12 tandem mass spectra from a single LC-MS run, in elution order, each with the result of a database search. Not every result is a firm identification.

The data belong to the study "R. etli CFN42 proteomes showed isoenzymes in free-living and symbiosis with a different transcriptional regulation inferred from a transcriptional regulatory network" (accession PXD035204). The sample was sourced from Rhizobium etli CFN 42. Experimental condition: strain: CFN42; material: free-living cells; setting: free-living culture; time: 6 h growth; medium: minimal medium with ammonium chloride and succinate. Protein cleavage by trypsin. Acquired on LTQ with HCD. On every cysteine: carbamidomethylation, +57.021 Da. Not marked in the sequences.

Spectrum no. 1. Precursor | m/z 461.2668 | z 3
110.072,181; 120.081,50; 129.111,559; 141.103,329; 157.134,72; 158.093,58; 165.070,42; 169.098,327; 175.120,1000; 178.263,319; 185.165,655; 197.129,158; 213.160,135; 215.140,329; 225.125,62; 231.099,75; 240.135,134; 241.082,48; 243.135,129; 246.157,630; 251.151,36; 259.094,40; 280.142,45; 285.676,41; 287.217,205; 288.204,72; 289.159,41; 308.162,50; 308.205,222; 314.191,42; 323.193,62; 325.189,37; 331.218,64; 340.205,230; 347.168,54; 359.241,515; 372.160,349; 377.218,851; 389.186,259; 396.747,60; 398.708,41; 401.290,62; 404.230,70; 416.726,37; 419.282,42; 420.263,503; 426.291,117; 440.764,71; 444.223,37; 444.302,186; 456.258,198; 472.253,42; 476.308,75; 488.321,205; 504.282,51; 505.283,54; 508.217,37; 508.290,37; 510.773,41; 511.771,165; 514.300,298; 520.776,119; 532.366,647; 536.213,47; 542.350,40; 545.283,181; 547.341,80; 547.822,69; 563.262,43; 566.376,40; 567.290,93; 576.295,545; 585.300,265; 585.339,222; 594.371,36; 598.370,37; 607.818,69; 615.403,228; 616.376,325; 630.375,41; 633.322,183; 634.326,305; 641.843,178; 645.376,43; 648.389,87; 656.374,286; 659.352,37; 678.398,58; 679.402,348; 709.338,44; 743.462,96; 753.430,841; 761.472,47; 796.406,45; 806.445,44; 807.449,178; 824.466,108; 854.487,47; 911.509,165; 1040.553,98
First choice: none found
A peptide near this m/z would explain some peaks: VIEEGTHQSLIR (3+), giving y1 175.120, b2 213.160, y2 288.204, y3 401.290, y4 488.321, y5 616.376, y7 854.487, y8 911.509, y9 1040.553

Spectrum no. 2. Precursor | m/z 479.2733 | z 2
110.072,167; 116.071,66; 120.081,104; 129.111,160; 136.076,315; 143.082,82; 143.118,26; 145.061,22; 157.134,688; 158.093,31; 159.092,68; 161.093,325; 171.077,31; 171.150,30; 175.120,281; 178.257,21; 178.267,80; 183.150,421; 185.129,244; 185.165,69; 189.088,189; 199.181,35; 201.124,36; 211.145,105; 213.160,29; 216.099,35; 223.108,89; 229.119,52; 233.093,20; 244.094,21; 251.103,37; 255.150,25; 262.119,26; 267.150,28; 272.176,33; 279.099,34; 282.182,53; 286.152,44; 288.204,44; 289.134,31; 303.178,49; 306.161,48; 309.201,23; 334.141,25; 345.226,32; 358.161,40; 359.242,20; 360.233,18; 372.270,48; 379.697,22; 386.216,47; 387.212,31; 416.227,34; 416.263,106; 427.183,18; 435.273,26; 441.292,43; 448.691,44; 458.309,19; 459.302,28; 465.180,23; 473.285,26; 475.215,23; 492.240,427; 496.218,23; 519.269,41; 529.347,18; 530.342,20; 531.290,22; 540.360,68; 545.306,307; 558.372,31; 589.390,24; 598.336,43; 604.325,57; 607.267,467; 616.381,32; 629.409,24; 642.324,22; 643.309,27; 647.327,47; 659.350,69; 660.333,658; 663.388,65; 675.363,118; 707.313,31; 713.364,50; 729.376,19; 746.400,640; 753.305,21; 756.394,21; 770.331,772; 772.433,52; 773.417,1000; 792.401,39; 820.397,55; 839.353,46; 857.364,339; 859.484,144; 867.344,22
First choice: AIIDEIQR
ID confidence: fairly high, 95%
Peak labels:
y6 773.417
a2 157.134
y5 660.333
y4 545.306
y1 175.120
b2 185.129
y3 416.263
y2 303.178
y2-NH3 286.152
internal-IDE 358.161
y6++ 387.212
y1-NH3 158.093
y5-NH3 643.309
y5-H2O 642.324
y6-NH3 756.394
Probably co-isolated: TSYDWMR (2+), giving b2 189.088, y2 306.161, y3 492.240, y4 607.267, y5 770.331, y6 857.364

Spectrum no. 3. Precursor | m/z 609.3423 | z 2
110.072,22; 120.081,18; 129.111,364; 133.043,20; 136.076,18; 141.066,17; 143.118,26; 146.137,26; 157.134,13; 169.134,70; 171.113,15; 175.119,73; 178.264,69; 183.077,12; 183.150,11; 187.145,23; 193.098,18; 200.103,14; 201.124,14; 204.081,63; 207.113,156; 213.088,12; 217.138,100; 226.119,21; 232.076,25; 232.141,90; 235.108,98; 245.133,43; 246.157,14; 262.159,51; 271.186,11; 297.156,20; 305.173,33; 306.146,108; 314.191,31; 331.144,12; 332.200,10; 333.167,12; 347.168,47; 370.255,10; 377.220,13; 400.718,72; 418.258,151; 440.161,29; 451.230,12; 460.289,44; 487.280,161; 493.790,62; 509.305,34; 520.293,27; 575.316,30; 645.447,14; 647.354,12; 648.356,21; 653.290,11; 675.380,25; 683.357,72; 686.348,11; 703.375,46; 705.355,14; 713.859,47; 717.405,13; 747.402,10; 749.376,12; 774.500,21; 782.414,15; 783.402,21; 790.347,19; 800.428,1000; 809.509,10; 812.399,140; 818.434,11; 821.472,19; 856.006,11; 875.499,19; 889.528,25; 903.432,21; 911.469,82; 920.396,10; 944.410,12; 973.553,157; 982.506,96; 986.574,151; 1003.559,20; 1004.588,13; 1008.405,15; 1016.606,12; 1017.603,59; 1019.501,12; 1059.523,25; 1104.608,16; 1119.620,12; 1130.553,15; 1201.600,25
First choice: not identified

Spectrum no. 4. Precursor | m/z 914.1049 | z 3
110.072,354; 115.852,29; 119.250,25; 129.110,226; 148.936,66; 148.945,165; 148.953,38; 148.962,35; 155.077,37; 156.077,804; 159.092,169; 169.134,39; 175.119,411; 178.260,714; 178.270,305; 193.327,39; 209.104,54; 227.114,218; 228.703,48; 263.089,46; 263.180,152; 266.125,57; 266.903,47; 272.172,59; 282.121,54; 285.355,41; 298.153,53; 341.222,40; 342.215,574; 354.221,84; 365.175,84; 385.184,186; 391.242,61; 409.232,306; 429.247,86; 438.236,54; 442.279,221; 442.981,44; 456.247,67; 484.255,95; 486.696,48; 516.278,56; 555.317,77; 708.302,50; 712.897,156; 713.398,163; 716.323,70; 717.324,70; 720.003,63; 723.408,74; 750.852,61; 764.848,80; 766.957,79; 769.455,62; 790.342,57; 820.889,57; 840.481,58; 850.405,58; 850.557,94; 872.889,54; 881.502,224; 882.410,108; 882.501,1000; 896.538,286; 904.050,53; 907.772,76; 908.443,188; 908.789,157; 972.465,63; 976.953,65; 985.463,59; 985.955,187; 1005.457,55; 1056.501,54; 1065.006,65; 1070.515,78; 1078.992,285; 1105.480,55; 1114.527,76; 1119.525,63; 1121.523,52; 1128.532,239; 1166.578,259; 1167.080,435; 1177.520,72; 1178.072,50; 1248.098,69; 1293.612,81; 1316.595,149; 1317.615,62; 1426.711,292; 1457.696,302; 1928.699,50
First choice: no confident match

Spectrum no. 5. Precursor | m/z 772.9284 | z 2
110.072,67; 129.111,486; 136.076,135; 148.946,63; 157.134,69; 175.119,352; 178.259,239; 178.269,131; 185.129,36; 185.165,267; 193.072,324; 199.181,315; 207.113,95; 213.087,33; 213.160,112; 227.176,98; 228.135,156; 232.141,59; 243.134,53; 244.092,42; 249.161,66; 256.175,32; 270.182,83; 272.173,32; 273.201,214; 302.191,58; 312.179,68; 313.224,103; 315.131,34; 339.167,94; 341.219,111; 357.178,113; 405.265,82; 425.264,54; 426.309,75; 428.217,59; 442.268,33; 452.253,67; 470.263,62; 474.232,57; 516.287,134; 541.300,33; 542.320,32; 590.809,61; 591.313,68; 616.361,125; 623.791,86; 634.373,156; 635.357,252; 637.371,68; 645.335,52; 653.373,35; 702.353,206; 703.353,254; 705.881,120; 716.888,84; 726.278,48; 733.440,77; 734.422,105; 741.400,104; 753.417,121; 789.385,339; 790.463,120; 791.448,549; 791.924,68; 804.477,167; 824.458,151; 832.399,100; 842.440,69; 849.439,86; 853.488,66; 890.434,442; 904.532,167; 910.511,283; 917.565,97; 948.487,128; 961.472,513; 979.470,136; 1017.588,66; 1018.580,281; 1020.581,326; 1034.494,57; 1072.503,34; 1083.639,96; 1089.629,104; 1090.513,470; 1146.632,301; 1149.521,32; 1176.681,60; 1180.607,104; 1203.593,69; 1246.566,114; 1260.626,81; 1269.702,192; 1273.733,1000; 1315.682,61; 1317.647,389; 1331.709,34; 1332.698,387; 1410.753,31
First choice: no peptide assigned
A peptide near this m/z would explain some peaks: LLGGLEATSGEGGQVR (2+), giving y1 175.119, b2 227.176, b4 341.219, y5 516.287, y6 645.335, y7 702.353, y8 789.385, y9 890.434, y10 961.472, y11 1090.513, y12 1203.593, y13 1260.626, y14 1317.647

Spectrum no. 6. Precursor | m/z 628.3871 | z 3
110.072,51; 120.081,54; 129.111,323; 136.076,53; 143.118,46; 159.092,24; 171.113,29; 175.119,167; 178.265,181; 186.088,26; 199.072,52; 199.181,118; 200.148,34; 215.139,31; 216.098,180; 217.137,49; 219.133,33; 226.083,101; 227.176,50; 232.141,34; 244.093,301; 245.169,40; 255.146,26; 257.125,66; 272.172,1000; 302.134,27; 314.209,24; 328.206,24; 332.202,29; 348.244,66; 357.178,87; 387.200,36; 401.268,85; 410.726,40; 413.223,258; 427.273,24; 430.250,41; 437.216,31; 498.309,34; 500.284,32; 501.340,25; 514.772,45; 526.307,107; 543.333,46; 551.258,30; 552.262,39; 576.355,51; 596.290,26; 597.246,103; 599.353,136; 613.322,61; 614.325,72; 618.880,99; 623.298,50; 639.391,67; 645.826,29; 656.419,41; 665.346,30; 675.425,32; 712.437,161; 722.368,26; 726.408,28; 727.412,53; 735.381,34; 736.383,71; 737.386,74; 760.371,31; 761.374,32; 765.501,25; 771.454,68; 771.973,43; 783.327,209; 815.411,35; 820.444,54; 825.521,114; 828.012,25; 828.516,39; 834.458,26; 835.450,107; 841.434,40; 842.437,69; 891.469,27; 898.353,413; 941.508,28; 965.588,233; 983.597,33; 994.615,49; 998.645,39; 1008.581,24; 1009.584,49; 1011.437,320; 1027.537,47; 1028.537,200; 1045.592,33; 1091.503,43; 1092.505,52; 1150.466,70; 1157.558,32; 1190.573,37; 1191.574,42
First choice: none found

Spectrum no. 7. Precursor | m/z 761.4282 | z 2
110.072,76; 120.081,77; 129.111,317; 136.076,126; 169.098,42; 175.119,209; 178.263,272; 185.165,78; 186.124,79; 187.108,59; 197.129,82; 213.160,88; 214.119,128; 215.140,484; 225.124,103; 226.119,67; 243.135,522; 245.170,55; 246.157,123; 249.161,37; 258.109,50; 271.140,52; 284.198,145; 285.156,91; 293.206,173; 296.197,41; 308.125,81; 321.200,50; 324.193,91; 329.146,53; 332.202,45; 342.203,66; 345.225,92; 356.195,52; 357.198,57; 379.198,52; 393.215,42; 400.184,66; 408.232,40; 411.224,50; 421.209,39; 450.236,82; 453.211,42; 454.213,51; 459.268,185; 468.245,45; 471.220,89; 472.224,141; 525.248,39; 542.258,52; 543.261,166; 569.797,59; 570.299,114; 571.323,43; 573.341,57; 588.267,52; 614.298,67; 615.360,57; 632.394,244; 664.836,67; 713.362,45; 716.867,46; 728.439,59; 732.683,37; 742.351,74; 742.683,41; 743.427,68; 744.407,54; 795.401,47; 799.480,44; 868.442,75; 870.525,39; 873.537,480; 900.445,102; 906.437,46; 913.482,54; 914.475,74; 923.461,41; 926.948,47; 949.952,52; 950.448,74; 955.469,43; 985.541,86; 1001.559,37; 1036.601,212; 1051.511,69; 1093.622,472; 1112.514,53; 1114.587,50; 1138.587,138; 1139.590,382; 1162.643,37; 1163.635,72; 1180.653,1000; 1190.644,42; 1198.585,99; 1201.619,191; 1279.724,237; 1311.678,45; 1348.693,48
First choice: no confident match

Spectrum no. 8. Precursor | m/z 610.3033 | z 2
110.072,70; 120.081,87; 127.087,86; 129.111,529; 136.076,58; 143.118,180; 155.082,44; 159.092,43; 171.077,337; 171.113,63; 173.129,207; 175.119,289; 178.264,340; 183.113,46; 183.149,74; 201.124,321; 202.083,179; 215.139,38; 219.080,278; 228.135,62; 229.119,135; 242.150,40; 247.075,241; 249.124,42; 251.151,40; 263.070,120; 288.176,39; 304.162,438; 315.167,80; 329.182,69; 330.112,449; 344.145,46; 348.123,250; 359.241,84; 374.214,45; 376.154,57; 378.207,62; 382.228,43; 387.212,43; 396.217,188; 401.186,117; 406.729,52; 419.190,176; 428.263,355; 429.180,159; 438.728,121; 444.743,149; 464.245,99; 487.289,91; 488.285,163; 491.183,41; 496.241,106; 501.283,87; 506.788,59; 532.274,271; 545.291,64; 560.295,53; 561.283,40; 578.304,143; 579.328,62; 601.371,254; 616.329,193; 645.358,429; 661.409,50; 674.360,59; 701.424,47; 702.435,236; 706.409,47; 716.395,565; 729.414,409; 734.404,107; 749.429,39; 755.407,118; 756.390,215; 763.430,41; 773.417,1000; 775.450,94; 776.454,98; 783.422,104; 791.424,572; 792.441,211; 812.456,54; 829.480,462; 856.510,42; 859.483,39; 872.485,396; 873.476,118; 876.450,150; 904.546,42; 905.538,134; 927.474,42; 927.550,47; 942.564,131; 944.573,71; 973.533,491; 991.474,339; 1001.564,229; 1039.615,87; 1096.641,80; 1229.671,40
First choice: IDDGM(ox)AIEAIR
ID confidence: medium, 65%
Close rivals: other (very low, 35%)
Peak labels:
y9 991.474
a2 201.124
y1 175.119
y5 601.371
y4 488.285
y8 876.450
precursor-CH4SO++ 578.304
b2 229.119
y8++ 438.728
y9++ 496.241
y3 359.241
b3 344.145

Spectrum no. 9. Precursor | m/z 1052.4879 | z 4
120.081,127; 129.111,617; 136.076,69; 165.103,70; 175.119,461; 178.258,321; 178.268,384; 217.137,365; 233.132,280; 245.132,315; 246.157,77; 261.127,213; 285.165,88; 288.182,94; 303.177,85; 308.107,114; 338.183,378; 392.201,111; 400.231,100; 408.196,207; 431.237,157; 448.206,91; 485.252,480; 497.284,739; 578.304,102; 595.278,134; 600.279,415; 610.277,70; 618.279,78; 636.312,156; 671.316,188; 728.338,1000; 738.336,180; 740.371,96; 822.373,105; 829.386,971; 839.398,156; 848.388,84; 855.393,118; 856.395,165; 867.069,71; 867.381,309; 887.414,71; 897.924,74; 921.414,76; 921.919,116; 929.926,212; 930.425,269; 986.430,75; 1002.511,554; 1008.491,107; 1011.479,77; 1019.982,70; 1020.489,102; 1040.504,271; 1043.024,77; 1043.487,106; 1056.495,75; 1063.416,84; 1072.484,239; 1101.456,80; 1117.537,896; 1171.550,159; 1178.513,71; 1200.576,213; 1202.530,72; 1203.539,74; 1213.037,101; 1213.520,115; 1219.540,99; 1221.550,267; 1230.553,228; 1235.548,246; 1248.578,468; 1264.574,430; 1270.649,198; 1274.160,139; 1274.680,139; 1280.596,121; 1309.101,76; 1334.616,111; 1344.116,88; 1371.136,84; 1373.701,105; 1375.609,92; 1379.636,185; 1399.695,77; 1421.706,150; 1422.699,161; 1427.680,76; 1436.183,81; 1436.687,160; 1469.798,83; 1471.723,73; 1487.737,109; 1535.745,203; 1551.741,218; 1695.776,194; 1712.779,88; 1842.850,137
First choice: not identified

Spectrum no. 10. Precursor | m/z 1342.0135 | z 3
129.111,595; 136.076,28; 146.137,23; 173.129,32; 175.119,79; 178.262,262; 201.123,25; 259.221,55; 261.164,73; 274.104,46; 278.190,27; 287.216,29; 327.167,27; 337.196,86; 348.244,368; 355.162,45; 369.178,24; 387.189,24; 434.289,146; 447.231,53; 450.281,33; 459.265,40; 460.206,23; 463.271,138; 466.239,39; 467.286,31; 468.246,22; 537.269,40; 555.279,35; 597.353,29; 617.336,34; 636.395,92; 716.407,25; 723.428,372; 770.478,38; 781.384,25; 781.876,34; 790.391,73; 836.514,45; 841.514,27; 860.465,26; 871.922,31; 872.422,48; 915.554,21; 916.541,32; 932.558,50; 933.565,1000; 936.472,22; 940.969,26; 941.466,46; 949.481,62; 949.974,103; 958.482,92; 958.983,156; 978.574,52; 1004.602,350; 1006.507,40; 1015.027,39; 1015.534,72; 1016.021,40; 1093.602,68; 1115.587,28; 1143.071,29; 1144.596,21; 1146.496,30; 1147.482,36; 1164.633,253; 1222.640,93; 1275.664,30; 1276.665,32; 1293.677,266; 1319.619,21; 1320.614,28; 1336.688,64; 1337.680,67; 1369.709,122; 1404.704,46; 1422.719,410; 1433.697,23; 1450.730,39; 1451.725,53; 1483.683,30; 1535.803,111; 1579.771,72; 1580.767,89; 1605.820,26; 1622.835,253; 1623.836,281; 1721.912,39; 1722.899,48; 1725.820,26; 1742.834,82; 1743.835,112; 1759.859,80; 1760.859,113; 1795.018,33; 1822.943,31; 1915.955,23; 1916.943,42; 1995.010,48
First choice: unassigned

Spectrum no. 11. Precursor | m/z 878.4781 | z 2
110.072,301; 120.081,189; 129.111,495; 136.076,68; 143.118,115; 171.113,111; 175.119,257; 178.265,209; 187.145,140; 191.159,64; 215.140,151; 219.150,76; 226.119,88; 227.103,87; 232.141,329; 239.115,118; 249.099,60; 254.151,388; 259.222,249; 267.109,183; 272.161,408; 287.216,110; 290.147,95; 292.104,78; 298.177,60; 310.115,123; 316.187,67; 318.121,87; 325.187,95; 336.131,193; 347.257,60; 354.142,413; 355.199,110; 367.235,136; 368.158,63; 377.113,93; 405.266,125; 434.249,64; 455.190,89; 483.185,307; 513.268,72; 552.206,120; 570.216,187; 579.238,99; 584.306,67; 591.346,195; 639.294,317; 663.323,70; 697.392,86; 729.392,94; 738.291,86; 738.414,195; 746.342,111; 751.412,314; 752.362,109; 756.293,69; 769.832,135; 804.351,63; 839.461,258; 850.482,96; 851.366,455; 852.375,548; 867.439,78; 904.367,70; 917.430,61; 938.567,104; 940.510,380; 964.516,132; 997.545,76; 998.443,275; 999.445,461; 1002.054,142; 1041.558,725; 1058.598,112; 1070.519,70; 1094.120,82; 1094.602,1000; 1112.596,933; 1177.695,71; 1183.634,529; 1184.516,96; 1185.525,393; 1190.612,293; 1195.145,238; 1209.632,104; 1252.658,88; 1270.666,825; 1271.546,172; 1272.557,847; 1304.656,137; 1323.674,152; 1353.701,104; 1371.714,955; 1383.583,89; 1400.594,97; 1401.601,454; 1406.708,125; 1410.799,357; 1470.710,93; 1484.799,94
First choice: no confident match
A peptide near this m/z would explain some peaks: DTHESWFPDFMEGR (2+), giving y1 175.119, y2 232.141, b3 354.142, b4 483.185, b5 570.216, y5 639.294, b6 756.293, y7 851.366, y8 998.443, y9 1184.516, y10 1271.546, y11 1400.594

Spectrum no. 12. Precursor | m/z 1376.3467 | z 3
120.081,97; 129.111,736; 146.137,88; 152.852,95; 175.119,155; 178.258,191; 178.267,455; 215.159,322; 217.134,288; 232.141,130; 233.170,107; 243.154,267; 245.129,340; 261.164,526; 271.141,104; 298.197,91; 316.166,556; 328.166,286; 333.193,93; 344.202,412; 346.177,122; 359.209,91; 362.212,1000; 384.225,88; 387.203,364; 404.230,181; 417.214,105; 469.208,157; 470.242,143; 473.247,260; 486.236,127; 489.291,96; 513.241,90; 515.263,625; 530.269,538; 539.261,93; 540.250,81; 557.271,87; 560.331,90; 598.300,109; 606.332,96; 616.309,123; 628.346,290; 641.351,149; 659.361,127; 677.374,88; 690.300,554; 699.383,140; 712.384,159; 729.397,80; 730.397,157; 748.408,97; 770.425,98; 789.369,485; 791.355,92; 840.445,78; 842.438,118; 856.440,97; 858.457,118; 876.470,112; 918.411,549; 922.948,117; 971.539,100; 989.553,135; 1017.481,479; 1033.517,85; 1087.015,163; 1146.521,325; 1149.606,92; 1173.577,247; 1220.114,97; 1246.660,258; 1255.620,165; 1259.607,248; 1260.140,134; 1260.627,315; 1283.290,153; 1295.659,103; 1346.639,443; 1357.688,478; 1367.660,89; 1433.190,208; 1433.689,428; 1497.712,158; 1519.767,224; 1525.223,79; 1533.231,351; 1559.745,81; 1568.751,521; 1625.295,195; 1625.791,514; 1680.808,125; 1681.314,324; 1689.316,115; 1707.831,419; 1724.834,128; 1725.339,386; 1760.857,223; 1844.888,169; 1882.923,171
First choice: unassigned